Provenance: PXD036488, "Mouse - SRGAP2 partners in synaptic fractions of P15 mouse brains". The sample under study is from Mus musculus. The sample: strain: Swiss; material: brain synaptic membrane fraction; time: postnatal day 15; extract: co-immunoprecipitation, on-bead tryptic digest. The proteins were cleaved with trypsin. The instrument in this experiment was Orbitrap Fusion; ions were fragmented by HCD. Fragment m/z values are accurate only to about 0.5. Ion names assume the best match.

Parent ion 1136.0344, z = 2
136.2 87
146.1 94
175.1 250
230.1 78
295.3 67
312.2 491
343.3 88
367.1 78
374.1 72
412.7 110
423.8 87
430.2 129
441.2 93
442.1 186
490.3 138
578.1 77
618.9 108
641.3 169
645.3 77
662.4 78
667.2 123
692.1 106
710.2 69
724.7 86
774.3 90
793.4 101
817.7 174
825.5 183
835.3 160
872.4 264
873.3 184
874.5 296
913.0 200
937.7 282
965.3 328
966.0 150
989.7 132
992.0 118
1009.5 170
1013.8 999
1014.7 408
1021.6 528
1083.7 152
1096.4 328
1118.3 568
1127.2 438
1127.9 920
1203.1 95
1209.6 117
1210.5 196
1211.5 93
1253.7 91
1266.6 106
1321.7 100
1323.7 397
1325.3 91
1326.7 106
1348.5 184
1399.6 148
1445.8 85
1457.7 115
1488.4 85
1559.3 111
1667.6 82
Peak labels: 175.1 = y1; 230.1 = b2; 295.3 = y2-NH3; 312.2 = y2; 343.3 = b3; 430.2 = b4; 441.2 = y3; 641.3 = y5; 662.4 = y12++; 825.5 = y16-H2O++; 835.3 = b9; 872.4 = y8; 873.3 = y8 iso1; 965.3 = y19++; 1009.5 = y9; 1021.6 = y20++; 1096.4 = y10; 1127.2 = precursor-H2O++; 1127.9 = precursor-NH3++; 1209.6 = y11; 1323.7 = y12; 1399.6 = b14; 1667.6 = y16
Sequence: NDLSSSSGSLNLSHGSSSLEHR (firm, 99%)
Calculated mass: 2270.0523 Da | Share of listed intensity explained: 46% | Protein: Rho guanine nucleotide exchange factor 10 (Arhgef10, Q8C033) | Protein positions: 1254-1275 | Residues the ladder does not order: N1-D2, S7-S9, G15-S17, S18-L19